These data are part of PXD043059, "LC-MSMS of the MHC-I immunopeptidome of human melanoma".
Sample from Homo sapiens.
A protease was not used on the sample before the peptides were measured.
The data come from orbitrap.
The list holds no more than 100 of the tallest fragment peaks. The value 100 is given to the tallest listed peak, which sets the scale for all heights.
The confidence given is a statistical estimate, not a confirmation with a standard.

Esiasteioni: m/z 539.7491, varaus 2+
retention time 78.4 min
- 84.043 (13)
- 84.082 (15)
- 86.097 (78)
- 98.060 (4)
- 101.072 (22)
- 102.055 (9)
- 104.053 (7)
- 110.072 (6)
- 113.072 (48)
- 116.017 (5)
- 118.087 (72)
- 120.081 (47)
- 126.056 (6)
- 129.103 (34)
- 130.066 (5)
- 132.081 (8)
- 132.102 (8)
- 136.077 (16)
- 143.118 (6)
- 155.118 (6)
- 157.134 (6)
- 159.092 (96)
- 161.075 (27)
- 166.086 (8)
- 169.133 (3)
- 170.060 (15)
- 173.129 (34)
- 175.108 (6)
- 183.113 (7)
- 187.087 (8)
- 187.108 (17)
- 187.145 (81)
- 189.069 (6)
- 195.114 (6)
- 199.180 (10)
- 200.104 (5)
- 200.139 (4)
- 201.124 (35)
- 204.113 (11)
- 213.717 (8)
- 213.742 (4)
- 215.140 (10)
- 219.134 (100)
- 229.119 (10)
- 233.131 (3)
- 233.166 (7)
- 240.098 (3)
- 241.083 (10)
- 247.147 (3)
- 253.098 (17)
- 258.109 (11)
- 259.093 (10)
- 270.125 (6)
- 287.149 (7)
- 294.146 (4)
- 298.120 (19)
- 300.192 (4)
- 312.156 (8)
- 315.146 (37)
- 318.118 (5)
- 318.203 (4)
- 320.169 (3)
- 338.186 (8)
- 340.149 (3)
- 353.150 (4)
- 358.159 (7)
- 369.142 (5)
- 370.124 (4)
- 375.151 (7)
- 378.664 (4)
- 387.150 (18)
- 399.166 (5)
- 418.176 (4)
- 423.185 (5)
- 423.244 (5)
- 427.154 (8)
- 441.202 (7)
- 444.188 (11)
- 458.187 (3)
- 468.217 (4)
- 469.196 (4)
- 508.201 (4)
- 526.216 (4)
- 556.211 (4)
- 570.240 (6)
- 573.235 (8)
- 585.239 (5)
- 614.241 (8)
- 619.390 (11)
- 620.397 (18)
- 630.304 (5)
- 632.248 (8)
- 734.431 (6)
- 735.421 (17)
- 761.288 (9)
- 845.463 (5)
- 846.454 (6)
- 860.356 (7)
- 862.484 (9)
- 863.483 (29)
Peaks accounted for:
ion	m/z
y1	118.087
y2	219.134
y3	318.203
b2	189.069
b3	375.151
b5	632.248
b6	761.288
b7	860.356
y2-H2O	201.124
y3-H2O	300.192
b5-H2O	614.241
a2	161.075
internal EEV-H2O	340.149
internal EEV	358.159
internal QEE-H2O	369.142
internal QEE	387.150
internal WQE	444.188
internal WQEE	573.235
E-H2O immonium	84.043
Q immonium	101.072
E immonium	102.055
M immonium	104.053
W immonium	159.092
Candidate peptides:
* GMWQEEVTV [0.99]
Modifications: none; Calculated monoisotopic mass: 1077.4801 Da; Explained intensity: 35%; Bond coverage: 6 of 8; From protein: Synaptic vesicle membrane protein VAT-1 homolog (VAT1, Q99536); Residues the ladder does not order: G1-M2, Q4-E5